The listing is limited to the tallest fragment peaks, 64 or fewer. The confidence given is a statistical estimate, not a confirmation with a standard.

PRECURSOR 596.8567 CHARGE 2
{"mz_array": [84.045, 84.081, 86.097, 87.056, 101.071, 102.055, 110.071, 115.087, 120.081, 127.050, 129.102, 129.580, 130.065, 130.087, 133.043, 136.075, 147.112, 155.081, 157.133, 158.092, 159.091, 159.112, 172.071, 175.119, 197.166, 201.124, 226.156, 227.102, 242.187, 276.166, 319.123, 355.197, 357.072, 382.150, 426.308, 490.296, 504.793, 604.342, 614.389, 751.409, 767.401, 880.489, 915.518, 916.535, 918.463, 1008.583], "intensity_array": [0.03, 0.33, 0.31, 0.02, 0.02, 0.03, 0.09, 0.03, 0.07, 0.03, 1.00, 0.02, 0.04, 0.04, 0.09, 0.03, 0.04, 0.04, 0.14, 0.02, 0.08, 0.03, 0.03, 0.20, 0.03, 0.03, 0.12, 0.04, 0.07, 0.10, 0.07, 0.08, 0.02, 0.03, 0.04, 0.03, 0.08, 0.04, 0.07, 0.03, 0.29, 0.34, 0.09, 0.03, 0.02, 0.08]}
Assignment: ALKLYNTLTR - 0.99
Mods: none; Elemental formula: C54H93N15O15; Precursor mass error: +1.1 ppm; Intensity explained: 46%; Cleavages seen: 7 of 9; Measured neutral mass: 1191.699 Da; Residues whose order the peaks leave open: A1-L2, T7-L8
Explained peaks:
84.081 immonium K-NH3
86.097 immonium L/I
87.056 immonium N
136.075 immonium Y
157.133 a2
158.092 y1-NH3
175.119 y1
276.166 y2
426.308 b4
490.296 y4
504.793 y8++
604.342 y5
767.401 y6
880.489 y7
1008.583 y8

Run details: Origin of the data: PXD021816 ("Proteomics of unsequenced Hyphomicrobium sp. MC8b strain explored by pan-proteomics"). Species: Hyphomicrobium sp. MC8b. Cell pellets lysed in LDS buffer with bead beating; short SDS-PAGE, single gel band in-gel trypsin digestion; nanoLC C18 90-min gradient on Q Exactive HF, Top20 data-dependent HCD, label-free quantification. The sample: strain: MC8b; material: cells; medium: mineral minimal medium; time: exponential phase; genome: PRJEB40967. The digestion used trypsin. Which instrument? Q Exactive HF.